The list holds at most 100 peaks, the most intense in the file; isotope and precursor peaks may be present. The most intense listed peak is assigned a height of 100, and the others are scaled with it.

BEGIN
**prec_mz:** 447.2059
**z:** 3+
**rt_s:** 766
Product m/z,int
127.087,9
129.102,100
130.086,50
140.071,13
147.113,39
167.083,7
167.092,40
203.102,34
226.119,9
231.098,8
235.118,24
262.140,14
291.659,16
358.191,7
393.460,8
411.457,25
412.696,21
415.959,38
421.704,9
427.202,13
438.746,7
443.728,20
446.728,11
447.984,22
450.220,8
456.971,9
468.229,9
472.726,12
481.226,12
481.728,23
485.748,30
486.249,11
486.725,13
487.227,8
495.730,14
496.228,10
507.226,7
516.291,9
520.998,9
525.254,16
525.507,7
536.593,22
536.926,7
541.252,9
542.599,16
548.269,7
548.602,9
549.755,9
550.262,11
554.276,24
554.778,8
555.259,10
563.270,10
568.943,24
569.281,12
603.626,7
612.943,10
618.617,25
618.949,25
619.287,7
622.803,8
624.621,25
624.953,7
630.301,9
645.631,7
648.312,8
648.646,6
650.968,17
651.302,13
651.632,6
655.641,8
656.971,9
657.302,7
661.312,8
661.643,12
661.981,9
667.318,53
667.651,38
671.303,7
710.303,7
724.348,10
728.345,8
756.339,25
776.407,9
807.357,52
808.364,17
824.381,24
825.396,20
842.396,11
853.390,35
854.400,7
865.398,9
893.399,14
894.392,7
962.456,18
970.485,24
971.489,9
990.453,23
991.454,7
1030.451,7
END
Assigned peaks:
129.10: y1-H2O
130.09: y1-NH3
147.11: y1
203.10: a2
231.10: b2
450.22: y4
468.23: y8++
555.26: y10++
710.30: y6
807.36: y7
808.36: y7 isotope
Peptide call: TESSKPMESSEK, confident
Modified residues: none
Molecular formula: C53H90N14O24S
Theoretical neutral mass: 1338.5973 Da
Error: -1.1 ppm
Bonds covered: 6 of 11
Protein's organism: Trichoplusia ni
Residues the ladder does not order: T1-E2, M7-E8, S9-E11

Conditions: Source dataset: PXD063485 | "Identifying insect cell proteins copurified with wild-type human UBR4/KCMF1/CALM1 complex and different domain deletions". The analysed material came from Trichoplusia ni. Sample details: strain: High Five cells; material: purified recombinant human UBR4/KCMF1/CALM1 complex with copurified insect proteins; extract: HisTrap affinity and size-exclusion purification. Protease for the digest: trypsin. Fragmentation was carried out by HCD, with Orbitrap Exploris 480 as the instrument.